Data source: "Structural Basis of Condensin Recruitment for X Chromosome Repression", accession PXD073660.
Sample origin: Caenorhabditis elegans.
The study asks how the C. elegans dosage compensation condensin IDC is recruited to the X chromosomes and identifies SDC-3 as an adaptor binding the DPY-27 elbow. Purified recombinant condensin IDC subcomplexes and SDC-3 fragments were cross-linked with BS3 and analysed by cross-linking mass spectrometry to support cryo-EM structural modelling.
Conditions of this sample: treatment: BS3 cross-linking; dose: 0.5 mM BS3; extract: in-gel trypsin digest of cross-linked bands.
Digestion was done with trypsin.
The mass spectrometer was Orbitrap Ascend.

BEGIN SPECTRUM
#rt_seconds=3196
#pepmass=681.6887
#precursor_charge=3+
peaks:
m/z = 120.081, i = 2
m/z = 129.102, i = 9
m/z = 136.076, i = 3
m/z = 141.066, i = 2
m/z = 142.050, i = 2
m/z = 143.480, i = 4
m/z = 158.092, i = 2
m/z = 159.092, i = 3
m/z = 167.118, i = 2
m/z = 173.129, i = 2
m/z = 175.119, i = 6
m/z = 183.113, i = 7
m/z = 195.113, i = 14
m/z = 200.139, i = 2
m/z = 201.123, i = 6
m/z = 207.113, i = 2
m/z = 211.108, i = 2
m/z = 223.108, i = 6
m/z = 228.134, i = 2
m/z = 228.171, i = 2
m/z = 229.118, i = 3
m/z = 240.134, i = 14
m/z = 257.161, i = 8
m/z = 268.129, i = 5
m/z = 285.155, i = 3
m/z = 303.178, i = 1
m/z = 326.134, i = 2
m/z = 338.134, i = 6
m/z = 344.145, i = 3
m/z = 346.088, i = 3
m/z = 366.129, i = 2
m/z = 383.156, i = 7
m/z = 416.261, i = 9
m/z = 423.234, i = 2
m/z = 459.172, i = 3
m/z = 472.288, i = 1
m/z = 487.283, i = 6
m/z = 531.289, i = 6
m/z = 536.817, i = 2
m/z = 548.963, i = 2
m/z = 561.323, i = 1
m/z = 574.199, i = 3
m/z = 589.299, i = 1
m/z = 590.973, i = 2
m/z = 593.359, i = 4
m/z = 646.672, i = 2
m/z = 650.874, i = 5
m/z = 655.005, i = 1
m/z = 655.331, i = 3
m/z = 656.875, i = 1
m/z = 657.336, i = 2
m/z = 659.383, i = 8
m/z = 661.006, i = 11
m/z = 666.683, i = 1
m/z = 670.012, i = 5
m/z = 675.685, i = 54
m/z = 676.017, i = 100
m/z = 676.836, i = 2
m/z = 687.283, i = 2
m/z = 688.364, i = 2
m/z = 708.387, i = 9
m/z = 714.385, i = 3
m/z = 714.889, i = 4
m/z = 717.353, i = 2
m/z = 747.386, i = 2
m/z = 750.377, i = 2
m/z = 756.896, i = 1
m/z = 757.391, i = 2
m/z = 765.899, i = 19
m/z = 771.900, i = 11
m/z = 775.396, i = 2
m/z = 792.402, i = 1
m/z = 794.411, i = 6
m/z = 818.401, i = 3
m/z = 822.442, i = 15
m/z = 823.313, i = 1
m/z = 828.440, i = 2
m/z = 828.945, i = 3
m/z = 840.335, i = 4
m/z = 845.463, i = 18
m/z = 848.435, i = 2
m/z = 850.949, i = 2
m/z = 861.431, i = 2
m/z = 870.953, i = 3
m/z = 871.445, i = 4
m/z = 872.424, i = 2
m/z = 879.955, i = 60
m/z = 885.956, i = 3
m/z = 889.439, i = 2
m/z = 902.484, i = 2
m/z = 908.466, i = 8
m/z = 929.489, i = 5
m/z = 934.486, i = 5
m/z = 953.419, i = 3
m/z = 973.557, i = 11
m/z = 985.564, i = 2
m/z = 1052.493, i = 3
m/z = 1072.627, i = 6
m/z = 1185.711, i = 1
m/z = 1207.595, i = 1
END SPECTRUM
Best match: [Carbamidomethyl]-QVDLDDDIVKWKDIQR (fair)
Fragment matches: 158.092 -> a1; 159.092 -> immonium W; 175.119 -> y1; 201.123 -> int DL-CO; 228.171 -> int VK; 229.118 -> int DL; 257.161 -> a2; 268.129 -> b2-NH3; 285.155 -> b2; 303.178 -> y2; 344.145 -> int DLD; 346.088 -> int DDD; 383.156 -> b3-NH3; 416.261 -> y3; 423.234 -> y6++; 459.172 -> int DLDD; 487.283 -> y7++; 531.289 -> y4; 536.817 -> y8++; 593.359 -> y9++; 650.874 -> y10++; 659.383 -> y5; 675.685 -> p-H2O+++; 676.017 -> p-NH3+++; 708.387 -> y11++; 757.391 -> y12-NH3++; 765.899 -> y12++; 822.442 -> y13++; 828.440 -> y6-NH3; 840.335 -> b7-H2O; 845.463 -> y6; 871.445 -> y14-NH3++; 879.955 -> y14++; 929.489 -> y15++; 953.419 -> b8-H2O; 973.557 -> y7; 1052.493 -> b9-H2O; 1072.627 -> y8; 1185.711 -> y9